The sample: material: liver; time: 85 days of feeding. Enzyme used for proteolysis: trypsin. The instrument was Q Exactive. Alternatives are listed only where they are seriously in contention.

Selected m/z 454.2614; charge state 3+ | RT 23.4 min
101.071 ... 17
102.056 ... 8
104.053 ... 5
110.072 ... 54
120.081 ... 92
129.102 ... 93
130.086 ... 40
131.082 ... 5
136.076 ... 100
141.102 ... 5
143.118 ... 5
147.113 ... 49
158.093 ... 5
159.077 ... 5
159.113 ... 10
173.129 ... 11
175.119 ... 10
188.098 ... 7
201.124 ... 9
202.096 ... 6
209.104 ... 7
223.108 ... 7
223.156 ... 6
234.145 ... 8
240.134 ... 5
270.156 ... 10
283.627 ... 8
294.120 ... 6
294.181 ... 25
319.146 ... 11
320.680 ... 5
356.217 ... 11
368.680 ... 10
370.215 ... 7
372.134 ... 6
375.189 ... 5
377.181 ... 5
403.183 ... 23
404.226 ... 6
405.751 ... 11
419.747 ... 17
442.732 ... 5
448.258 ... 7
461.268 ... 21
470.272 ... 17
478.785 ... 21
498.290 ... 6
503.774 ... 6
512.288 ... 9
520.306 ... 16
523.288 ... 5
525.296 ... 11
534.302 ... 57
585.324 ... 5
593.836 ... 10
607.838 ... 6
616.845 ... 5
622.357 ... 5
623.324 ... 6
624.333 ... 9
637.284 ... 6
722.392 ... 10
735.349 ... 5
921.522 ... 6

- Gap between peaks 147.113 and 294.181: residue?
  The observed gap, 147.068, agrees with the residue mass of phenylalanine (F), 147.068.

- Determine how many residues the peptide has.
  The peptide has 11 residues.

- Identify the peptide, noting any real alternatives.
  RRPETVVTQFK
Estimated confidence: 99%

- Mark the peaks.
  147.113: y1
294.181: y2
523.288: y4
622.357: y5
270.156: b4^2
320.680: b5^2
370.215: b6^2
419.747: b7^2
470.272: b8^2
534.302: b9^2
607.838: b10^2
129.102: y1-H2O
130.086: y1-NH3
404.226: y3-H2O
593.836: y10-H2O^2
623.324: b5-NH3
722.392: b6-NH3
921.522: b8-H2O
461.268: b8-H2O^2
525.296: b9-H2O^2
448.258: p-H2O^3
173.129: internal TV-CO
201.124: internal TV
377.181: internal TQF
101.071: imm. Q
102.056: imm. E
120.081: imm. F

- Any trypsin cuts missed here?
  missed=1; after R1.

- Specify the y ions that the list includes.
  y1, y2, y4 and y5.